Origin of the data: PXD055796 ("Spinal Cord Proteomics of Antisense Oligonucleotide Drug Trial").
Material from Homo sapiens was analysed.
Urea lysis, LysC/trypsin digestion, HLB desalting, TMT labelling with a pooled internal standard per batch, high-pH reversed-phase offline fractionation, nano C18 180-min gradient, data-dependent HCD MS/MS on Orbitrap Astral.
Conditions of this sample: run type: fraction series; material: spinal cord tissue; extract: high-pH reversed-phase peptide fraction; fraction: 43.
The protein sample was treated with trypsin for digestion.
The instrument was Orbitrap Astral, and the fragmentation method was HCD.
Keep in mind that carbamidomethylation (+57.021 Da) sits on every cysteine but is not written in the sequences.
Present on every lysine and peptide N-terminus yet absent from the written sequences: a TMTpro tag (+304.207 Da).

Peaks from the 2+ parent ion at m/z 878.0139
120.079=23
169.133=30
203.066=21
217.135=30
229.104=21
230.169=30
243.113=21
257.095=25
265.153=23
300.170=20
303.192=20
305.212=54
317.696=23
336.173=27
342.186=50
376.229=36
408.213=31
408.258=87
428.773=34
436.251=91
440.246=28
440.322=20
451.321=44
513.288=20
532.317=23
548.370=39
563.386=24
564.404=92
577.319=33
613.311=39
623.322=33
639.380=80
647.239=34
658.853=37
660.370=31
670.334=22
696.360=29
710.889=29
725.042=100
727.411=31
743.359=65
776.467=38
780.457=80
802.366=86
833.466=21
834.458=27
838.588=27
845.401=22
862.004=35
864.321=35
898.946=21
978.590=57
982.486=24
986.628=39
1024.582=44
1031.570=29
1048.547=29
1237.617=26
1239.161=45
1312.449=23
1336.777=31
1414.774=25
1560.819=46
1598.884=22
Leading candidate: MPMIWLDLK (0.95)
Elemental formula: C70[13C]14H137N13[15N]4O18S2
Precursor error: +0.7 ppm
Bond coverage: 4 of 8
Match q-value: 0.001
Protein: Tyrosine-protein phosphatase non-receptor type 23 (PTPN23, Q9H3S7)
Location: 7-15
Identified fragments: 451.321 (y1); 564.404 (y2); 978.590 (y5); 436.251 (b1); 408.258 (a1); 305.212 (whole tag)